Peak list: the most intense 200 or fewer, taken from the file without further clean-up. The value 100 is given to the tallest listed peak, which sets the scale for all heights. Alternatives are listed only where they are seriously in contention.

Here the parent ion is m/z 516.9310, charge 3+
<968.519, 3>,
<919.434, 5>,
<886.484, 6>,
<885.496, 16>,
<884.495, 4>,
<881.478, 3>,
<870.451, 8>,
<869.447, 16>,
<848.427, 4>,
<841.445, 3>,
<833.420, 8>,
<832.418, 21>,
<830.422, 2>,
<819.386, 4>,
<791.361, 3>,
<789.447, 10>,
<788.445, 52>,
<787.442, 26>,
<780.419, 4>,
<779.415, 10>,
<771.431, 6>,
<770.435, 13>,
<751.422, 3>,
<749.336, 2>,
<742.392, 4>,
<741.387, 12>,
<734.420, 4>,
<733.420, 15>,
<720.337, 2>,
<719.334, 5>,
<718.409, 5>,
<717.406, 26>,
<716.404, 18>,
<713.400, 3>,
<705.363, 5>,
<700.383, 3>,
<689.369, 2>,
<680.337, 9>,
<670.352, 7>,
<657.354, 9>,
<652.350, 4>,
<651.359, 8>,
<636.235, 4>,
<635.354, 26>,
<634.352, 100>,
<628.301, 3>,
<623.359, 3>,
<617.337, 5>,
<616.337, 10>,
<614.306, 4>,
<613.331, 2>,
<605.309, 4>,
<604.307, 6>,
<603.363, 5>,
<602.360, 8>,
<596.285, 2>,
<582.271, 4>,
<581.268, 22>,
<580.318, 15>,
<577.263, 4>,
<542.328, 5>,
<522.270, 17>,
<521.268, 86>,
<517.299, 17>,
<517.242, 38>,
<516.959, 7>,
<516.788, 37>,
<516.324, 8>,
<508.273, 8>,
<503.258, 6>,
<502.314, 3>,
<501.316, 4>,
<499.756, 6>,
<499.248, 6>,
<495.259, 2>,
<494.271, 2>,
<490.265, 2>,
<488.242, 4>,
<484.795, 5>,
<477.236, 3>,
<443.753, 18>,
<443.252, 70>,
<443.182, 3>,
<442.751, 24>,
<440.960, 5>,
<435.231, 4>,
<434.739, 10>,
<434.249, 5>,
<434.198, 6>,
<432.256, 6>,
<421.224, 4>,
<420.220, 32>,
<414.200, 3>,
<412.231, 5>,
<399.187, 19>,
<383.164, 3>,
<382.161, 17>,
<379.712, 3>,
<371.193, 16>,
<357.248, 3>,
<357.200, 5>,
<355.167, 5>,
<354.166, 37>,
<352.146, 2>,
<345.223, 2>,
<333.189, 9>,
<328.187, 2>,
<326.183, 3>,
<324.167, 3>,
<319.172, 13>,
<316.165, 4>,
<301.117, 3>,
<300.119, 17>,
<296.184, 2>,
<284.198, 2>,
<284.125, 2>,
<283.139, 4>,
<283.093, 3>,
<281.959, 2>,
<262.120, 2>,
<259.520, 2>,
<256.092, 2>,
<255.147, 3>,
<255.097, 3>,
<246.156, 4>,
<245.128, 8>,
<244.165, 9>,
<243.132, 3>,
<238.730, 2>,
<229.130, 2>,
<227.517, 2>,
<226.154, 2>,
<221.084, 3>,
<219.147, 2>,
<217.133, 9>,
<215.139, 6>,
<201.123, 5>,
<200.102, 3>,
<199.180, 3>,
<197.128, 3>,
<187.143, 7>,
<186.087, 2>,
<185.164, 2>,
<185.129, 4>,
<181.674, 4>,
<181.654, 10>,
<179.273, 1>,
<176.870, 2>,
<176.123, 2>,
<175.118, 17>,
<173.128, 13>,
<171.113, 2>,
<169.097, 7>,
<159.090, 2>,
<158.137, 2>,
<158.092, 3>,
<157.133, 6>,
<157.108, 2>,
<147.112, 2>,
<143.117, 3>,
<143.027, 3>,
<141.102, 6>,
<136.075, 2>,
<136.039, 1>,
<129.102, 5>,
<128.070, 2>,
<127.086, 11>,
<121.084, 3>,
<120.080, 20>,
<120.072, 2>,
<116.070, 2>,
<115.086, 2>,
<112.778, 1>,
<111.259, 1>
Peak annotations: 581.268 (y5), 120.080 (immonium F), 175.118 (y1), 869.447 (b8), 371.193 (b7 2+), 319.172 (y3), 741.387 (b7), 680.337 (y6), 870.451 (b8 isotope), 245.128 (y2-NH3), 670.352 (b6), 434.198 (y4), 919.434 (y9-NH3), 582.271 (y5 isotope), 742.392 (b7 isotope), 435.231 (b8 2+), 791.361 (y7-NH3), 158.092 (y1-NH3), 199.180 (a2), 121.084 (immonium F isotope), 968.519 (b9), 613.331 (b5), 176.123 (y1 isotope), 157.108 (y1-H2O)
Interpretation: LLRDDGAQVFDGSR (prob. 0.90)
Mods: none
Chemical formula: C65H105N21O23
Theoretical neutral mass: 1547.7692 Da
Source protein: Beta-phosphoglucomutase (Rv3400, P9WKZ7)
Location: 125-138
Neutral mass: 1547.771 Da
Likely also present: RPGTPAAQLDGQLPK, 3+, precursor 516.95. Ions: 147.112 (y1), 244.165 (y2), 357.248 (y3), 412.231 (b4), 542.328 (y5), 580.318 (b6), 651.359 (b7), 657.354 (y6), 770.435 (y7), 779.415 (b8)

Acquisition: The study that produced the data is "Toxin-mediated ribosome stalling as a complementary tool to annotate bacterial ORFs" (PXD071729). The origin of the sample is Mycobacterium tuberculosis H37Rv. Digestion of the proteins employed trypsin. Mass spectrometer: Orbitrap Eclipse.